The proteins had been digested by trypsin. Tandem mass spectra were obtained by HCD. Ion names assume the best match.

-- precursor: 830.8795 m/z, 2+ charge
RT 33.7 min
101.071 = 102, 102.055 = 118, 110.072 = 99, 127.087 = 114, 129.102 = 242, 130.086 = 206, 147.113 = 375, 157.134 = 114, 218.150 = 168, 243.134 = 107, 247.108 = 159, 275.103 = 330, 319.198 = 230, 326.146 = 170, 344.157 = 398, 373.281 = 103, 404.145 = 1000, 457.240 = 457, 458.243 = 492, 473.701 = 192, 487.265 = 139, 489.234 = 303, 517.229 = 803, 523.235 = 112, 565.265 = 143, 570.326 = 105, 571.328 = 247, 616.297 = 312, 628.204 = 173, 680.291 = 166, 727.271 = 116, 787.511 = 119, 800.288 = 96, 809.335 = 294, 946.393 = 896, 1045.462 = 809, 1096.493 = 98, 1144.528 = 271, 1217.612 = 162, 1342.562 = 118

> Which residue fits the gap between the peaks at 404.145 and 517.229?
Gap: 113.084 | Match: leucine or isoleucine (L/I) | Residue mass: 113.084

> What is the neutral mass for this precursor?
The m/z less the proton mass (1.00728), all multiplied by 2, is 1659.744 Da.

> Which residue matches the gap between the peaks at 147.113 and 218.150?
A residue mass of 71.037, that of alanine (A), matches the observed gap of 71.037.

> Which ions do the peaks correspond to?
{"101.071": "Q immonium", "102.055": "E immonium", "110.072": "H immonium", "129.102": "y(1)-H2O+", "130.086": "y(1)-NH3+", "147.113": "y(1)+", "218.150": "y(2)+", "243.134": "internal EL", "247.108": "a(2)+", "275.103": "b(2)+", "319.198": "y(3)+", "404.145": "b(3)+", "473.701": "y(8)++", "489.234": "a(4)+", "517.229": "b(4)+", "523.235": "y(9)++", "565.265": "y(5)+", "616.297": "b(5)+", "680.291": "y(6)+", "809.335": "y(7)+", "946.393": "y(8)+", "1045.462": "y(9)+", "1096.493": "b(9)+", "1144.528": "y(10)+", "1342.562": "b(11)+"}

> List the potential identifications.
(pyro)-QYELVVHEDMDTAK
How sure: firm
Other possibilities: nothing close

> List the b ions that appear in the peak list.
b2, b3, b4, b5, b9 and b11.

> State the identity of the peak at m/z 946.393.
m/z 946.393, ion y(8)+, the last 8 residues (HEDMDTAK), charge 1+.

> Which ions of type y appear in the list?
y1, y2, y3, y5, y6, y7, y8, y9 and y10.

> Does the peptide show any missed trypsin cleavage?
None were missed.